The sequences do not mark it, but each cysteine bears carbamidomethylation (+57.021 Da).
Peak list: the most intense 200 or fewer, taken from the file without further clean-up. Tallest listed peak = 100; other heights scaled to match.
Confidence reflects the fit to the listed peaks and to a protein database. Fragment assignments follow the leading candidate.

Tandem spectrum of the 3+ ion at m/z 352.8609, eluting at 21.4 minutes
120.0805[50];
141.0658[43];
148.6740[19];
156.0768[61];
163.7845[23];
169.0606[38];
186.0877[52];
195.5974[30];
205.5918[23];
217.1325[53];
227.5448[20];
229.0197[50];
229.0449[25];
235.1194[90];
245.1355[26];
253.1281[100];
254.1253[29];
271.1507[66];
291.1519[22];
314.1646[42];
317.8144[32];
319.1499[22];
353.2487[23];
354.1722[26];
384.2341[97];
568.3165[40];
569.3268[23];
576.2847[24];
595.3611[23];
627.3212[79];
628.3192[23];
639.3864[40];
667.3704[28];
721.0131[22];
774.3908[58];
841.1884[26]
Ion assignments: 156.0768 y1 +H | 253.1281 y2 +P | 195.5974 y3 2+ +H | 245.1355 y4 2+ +V | 576.2847 y5 +S | 271.1507 b2 +NR | 384.2341 b3 +L | 568.3165 b5 +PS | 235.1194 y2-H2O | 254.1253 b2-NH3
Likeliest peptide: NRLPSVHPH
Assignment confidence: 99%
Mods: none
Chemical formula: C46H73N17O12
Monoisotopic mass: 1055.5625 Da
Intensity explained: 39%
Termini: one end was not made by the enzyme
Order not shown by the fragments: N1-R2

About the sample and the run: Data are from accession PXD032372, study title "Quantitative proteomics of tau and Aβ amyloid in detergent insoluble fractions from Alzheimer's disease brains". This sample is of Homo sapiens origin. Conditions of this sample: material: frontal cortex; clinical group: Alzheimer's disease. The proteins had been digested by trypsin. Spectra were recorded on Orbitrap Eclipse using HCD fragmentation.